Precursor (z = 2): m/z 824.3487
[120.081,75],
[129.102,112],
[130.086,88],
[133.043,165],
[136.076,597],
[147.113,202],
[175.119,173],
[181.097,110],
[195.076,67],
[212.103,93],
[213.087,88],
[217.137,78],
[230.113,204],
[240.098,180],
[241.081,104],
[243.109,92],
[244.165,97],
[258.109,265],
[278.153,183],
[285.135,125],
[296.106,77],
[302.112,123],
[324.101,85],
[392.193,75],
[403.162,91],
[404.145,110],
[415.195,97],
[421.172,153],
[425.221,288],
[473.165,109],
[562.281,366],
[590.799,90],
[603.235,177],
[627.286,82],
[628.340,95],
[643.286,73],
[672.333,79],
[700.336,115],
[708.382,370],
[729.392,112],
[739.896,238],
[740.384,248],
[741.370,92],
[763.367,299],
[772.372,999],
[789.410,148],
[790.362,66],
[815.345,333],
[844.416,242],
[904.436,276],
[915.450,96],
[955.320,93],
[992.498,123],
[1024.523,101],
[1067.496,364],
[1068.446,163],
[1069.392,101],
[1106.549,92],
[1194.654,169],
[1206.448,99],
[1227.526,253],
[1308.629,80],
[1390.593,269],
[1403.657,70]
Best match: QEYC[+57.0215]YDNIHFMK (confident, 99%)
PTMs: carbamidomethylation on C4
Calculated mass: 1646.6857 Da
Mass error: -1.8 ppm
Neutral mass: 1646.683 Da
Order not shown by the fragments: Q1-E2, N7-I8
Peak identities:
[120.081,75] [immonium F],
[129.102,112] [y1-H2O],
[130.086,88] [y1-NH3],
[133.043,165] [immonium C(cam)],
[136.076,597] [immonium Y],
[147.113,202] [y1],
[175.119,173] [n/a],
[181.097,110] [n/a],
[195.076,67] [n/a],
[212.103,93] [n/a],
[213.087,88] [n/a],
[217.137,78] [n/a],
[230.113,204] [a2],
[240.098,180] [b2-H2O],
[241.081,104] [b2-NH3],
[243.109,92] [n/a],
[244.165,97] [n/a],
[258.109,265] [b2],
[278.153,183] [y2],
[285.135,125] [int(HF)],
[296.106,77] [int(YC[+57.0215]-CO)],
[302.112,123] [n/a],
[324.101,85] [int(YC[+57.0215])],
[392.193,75] [n/a],
[403.162,91] [b3-H2O],
[404.145,110] [b3-NH3],
[415.195,97] [n/a],
[421.172,153] [b3],
[425.221,288] [y3],
[473.165,109] [n/a],
[562.281,366] [y4],
[590.799,90] [n/a],
[603.235,177] [b9-H2O++],
[627.286,82] [n/a],
[628.340,95] [n/a],
[643.286,73] [n/a],
[672.333,79] [n/a],
[700.336,115] [n/a],
[708.382,370] [n/a],
[729.392,112] [n/a],
[739.896,238] [n/a],
[740.384,248] [n/a],
[741.370,92] [n/a],
[763.367,299] [n/a],
[772.372,999] [n/a],
[789.410,148] [y6],
[790.362,66] [n/a],
[815.345,333] [parent-H2O++],
[844.416,242] [n/a],
[904.436,276] [y7],
[915.450,96] [n/a],
[955.320,93] [b7-H2O],
[992.498,123] [n/a],
[1024.523,101] [n/a],
[1067.496,364] [y8],
[1068.446,163] [n/a],
[1069.392,101] [b8-NH3],
[1106.549,92] [n/a],
[1194.654,169] [n/a],
[1206.448,99] [b9-NH3],
[1227.526,253] [y9],
[1308.629,80] [n/a],
[1390.593,269] [y10],
[1403.657,70] [n/a]

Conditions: The specimen is from Homo sapiens. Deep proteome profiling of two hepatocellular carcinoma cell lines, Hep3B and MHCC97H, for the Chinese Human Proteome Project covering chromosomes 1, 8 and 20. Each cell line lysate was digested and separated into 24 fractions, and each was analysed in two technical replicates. The sample: run type: fraction series; strain: Hep3B; material: cells; health: hepatocellular carcinoma; method: Q Exactive, data-dependent LC-MS/MS; fraction: fraction 3. Fragmented by HCD.